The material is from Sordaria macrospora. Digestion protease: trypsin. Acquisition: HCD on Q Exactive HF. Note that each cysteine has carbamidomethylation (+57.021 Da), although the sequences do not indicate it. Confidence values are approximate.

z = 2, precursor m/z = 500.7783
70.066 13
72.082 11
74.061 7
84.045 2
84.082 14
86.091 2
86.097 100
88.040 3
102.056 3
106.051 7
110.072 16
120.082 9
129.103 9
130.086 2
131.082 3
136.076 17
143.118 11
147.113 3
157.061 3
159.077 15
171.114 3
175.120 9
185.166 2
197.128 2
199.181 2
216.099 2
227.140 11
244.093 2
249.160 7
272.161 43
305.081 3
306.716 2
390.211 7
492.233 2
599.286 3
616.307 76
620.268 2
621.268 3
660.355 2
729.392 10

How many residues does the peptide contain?
9 residues.

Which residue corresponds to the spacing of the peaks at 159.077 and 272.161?
Gap of 113.084 observed, consistent with residue mass 113.084 for leucine or isoleucine (L/I).

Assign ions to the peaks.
{"imm(P)": 70.07, "a1+": 74.06, "imm(E-H2O)": 84.05, "imm(L/I)": 86.10, "imm(E)": 102.06, "a2+": 131.08, "GL-CO internal": 143.12, "b2+": 159.08, "GL internal": 171.11, "y1+": 175.12, "NT internal": 216.10, "EN internal": 244.09, "b3+": 272.16, "y3+": 390.21, "y5-NH3+": 599.29, "y5+": 616.31, "y6+": 729.39}

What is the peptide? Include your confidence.
TGLLPENTR (0.99)

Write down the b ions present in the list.
b2 and b3.

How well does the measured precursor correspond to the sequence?
The calculated m/z equals 500.7747; accordingly, the error equals +7.1 ppm.

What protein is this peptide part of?
Dipeptidyl peptidase 3 (SMACR_04358, A0A8S9A2N1), residues 254 to 262.